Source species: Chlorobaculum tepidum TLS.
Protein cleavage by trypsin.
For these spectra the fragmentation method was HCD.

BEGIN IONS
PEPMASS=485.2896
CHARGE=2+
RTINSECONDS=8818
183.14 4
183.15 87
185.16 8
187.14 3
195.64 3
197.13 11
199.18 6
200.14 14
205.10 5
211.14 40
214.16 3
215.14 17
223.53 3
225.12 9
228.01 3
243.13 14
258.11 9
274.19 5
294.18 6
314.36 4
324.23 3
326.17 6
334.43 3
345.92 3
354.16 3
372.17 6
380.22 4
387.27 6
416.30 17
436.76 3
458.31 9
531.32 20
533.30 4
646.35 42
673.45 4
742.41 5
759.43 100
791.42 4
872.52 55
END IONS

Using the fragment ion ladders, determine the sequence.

For precursor m/z 485.2896 and charge 2+: neutral mass 968.565 Da.

y series, C-terminal end first, starting from the mass of water plus a proton (19.018):
y? 416.30: +397.28 = an unresolved gap
y? 531.32: +115.02 = D
y? 646.35: +115.03 = D
y? 759.43: +113.08 = L/I
y? 872.52: +113.09 = L/I
MH+ minus the last y ion: 97.05 = P

Take a proton (1.007) as the start and read the b series from the N-terminus:
b2 211.14: +210.13 = a gap, perhaps L/I + P
b3 324.23: +113.09 = L/I

Result: PLLDD{397.28}, incomplete where a mass is shown. Any L could be I.

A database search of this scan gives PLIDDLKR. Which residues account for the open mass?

LKR weighs 397.280, for the gap of 397.28.
Calculated mass 968.565 Da; observed 968.565 Da.

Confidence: 99%
Fragment annotation:
a_2	183.15
b_2	211.14
b_3	324.23
y_6++	380.22
y_3	416.30
y_7++	436.76
y_4	531.32
y_5	646.35
y_6-NH3	742.41
y_6	759.43
y_7	872.52